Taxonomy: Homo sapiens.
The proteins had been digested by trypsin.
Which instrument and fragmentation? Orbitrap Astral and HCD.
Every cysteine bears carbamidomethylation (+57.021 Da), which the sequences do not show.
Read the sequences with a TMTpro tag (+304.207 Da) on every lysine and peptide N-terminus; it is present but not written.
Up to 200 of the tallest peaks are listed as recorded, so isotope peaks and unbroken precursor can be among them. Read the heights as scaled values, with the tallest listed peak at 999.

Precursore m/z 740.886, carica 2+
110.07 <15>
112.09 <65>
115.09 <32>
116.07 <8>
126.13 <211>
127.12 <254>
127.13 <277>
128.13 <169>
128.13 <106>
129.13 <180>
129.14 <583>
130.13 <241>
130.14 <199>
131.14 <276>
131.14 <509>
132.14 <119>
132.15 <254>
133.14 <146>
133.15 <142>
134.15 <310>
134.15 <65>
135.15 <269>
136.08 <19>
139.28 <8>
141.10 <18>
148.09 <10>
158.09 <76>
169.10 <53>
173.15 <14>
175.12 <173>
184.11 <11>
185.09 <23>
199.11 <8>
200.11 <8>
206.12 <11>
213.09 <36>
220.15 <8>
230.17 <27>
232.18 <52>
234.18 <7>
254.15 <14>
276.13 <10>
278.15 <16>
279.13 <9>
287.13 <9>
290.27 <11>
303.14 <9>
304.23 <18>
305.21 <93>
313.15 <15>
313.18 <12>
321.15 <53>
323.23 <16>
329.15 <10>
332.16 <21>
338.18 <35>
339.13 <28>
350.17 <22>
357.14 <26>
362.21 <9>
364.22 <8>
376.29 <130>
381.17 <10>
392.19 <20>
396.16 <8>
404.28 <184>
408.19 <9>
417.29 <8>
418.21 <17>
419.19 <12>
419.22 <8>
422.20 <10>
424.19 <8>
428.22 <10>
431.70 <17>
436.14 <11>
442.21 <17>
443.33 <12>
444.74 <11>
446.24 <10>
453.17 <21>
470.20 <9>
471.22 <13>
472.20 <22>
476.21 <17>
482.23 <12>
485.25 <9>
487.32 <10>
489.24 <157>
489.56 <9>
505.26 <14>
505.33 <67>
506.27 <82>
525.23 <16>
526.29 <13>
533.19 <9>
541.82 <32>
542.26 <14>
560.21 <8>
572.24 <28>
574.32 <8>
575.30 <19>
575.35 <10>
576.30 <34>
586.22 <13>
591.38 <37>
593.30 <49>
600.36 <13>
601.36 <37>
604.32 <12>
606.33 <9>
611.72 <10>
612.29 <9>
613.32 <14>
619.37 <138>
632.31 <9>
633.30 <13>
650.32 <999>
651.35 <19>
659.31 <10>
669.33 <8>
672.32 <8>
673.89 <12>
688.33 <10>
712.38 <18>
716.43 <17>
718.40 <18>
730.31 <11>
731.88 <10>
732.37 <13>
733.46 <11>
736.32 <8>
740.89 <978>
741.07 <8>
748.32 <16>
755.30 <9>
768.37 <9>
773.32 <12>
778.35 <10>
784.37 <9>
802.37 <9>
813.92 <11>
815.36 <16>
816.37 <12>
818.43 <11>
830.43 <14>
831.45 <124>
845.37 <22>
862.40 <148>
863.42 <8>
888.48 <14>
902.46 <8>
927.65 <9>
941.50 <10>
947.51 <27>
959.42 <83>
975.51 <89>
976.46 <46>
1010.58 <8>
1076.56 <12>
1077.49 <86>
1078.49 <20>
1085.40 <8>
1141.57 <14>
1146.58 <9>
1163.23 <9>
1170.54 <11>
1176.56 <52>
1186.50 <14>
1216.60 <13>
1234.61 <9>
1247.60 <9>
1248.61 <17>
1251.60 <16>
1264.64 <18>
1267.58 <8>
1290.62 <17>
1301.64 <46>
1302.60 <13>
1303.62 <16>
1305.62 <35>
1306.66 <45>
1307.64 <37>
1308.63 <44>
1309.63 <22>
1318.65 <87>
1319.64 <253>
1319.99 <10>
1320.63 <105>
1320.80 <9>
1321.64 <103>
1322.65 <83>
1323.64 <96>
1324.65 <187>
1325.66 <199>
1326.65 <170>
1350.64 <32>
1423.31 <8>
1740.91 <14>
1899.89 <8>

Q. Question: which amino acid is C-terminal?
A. Arginine, i.e. R.

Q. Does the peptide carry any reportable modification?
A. No modifications to list.

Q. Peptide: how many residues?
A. Peptide length = 11 residues.

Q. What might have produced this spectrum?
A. VTNPDGSPAYR
Posterior probability: 0.99
Alternative assignments: none found

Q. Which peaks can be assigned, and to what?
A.
* 650.32 = y_6+
* 740.89 = p++
* 129.14 = tag reporter
* 131.14 = tag reporter
* 134.15 = tag reporter
* 127.13 = tag reporter
* 131.14 = tag reporter
* 135.15 = tag reporter
* 127.12 = tag reporter
* 132.15 = tag reporter
* 130.13 = tag reporter
* 126.13 = tag reporter
* 130.14 = tag reporter
* 404.28 = b_1+
* 129.13 = tag reporter
* 175.12 = y_1+
* 128.13 = tag reporter
* 489.24 = y_4-NH3+
* 862.40 = y_8+
* 133.14 = tag reporter
* 133.15 = tag reporter
* 619.37 = b_3+
* 376.29 = a_1+
* 831.45 = b_5+
* 132.14 = tag reporter
* 128.13 = tag reporter
* 305.21 = cleaved tag
* 975.51 = b_7+
* 1077.49 = y_10+
* 959.42 = y_9-NH3+
* 506.27 = y_4+
* 158.09 = y_1-NH3+
* 505.33 = b_2+
* 134.15 = tag reporter
* 112.09 = immonium R-NH3
* 321.15 = y_2-NH3+
* 169.10 = int PA
* 593.30 = y_5+
* 976.46 = y_9+
* 1306.66 = b_10+
* 601.36 = b_3-H2O+
* 591.38 = a_3+
* 213.09 = int PD
* 338.18 = y_2+
* 947.51 = a_7+
* 357.14 = int PDGS
* 185.09 = int SP
* 845.37 = y_8-NH3+
* 332.16 = int PAY
* 392.19 = y_3-NH3+
* 1078.49 = y_10+ M+1
* 136.08 = immonium Y
* 575.30 = y_5-H2O+
* 141.10 = int PA-CO
* 431.70 = y_8++
* 716.43 = b_4+
* 525.23 = int PDGSPA
* 748.32 = y_7-NH3+
* 313.15 = int TNP
* 888.48 = b_6+
* 633.30 = y_6-NH3+
* 732.37 = p-NH3++
* 419.19 = int SPAY
* 731.88 = p-H2O++
* 487.32 = b_2-H2O+
* 632.31 = y_6-H2O+